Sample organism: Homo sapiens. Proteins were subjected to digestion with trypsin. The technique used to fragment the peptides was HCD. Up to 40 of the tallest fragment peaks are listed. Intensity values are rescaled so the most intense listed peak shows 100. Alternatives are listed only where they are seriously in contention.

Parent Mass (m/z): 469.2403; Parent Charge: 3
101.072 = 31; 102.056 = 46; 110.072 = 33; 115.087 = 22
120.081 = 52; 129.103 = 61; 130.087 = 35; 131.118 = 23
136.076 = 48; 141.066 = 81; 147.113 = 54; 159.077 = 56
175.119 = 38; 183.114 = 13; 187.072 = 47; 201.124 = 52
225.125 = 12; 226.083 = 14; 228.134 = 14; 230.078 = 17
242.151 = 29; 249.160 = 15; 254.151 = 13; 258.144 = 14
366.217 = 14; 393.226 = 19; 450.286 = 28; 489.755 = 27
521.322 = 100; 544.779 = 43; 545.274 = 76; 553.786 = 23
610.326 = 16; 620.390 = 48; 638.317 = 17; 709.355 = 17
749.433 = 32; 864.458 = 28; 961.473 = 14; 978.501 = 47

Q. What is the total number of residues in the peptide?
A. It has 12 residues.

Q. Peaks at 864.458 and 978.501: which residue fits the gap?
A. Gap: 114.043 | Match: asparagine (N) | Residue mass: 114.043

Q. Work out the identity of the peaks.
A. immonium Q at 101.072, immonium E at 102.056, immonium F at 120.081, y1-H2O at 129.103, y1-NH3 at 130.087, y1 at 147.113, a2 at 159.077, b2 at 187.072, int(ND) at 230.078, int(LQ) at 242.151, y6-H2O++ at 366.217, y3 at 450.286, y8++ at 489.755, y4 at 521.322, y9-H2O++ at 544.779, y9-NH3++ at 545.274, y9++ at 553.786, y10++ at 610.326, y5 at 620.390, y6 at 749.433, y7 at 864.458, y8-NH3 at 961.473, y8 at 978.501

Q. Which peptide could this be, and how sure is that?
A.
1) ADLQNDEVAFRK | confident

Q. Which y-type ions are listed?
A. y1, y3, y4, y5, y6, y7, y8, y9 and y10.

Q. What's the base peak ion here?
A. The identity of the m/z 521.322 peak is y4: the last 4 residues (AFRK), charge 1+.

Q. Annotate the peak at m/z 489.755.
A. The ion y8++ accounts for m/z 489.755: the last 8 residues (NDEVAFRK), charge 2+.

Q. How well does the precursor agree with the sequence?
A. Taking 469.2405 as the calculated m/z, the error equals -0.5 ppm.